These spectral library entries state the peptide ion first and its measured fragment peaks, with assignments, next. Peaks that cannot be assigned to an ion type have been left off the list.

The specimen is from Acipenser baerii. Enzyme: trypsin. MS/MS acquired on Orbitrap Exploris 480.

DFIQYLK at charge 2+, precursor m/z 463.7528
120.081 70 imm F
136.075 24 imm Y
235.109 100 a2
260.194 13 y2
263.104 17 b2
405.213 17 int. IQY
423.261 24 y3
534.294 22 y4-NH3
551.320 17 y4
664.399 41 y5
Probability correct: 95%